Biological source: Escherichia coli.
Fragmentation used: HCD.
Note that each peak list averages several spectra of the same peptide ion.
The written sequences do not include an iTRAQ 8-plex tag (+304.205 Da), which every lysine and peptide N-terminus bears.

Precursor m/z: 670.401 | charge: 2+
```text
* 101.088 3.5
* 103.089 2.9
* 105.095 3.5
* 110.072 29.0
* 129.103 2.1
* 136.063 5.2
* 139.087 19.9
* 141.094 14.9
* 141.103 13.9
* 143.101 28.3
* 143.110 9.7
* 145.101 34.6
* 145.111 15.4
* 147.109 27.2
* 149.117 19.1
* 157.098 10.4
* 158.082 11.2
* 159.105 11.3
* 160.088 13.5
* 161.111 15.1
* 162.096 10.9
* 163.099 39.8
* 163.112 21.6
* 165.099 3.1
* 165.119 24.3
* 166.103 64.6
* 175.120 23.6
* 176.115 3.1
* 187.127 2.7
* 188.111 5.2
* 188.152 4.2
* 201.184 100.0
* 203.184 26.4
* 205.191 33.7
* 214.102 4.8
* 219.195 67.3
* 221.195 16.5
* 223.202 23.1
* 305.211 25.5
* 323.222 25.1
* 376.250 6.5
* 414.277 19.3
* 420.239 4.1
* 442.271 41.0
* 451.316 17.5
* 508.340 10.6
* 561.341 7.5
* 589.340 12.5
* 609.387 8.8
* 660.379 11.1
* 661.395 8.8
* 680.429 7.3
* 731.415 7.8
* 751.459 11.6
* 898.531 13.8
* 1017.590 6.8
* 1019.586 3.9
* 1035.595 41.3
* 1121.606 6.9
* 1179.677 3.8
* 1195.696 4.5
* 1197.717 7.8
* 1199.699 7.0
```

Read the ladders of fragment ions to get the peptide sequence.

Precursor m/z 670.401, charge 2+, neutral mass 1338.787 Da.

y series, read from the C-terminus, beginning at water plus a proton (19.018):
y1 451.316: +432.298 = K(+304.21)
y2 508.340: +57.024 = G
y3 609.387: +101.047 = T
y4 680.429: +71.042 = A
y5 751.459: +71.030 = A
y6 898.531: +147.072 = F
Interval from the last y ion to the full peptide (MH+): 441.26 = H with the terminal +304.21

Series: b; read from: N-terminus; start: a proton (1.007):
b1 442.271: +441.264 = H with the terminal +304.21
b2 589.340: +147.069 = F
b3 660.379: +71.039 = A
b4 731.415: +71.036 = A
From the last b ion to the whole peptide (MH+, less water): 590.37 = unidentified residues

The peptide HFAATGK is the match, with a theoretical mass of 1338.787 Da.

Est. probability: 99%
Annotation: 110.072 -> H immonium; 305.211 -> tag ion; 414.277 -> a1; 442.271 -> b1; 451.316 -> y1; 508.340 -> y2; 561.341 -> a2; 589.340 -> b2; 609.387 -> y3; 660.379 -> b3; 661.395 -> parent-H2O^2+; 680.429 -> y4; 731.415 -> b4; 751.459 -> y5; 898.531 -> y6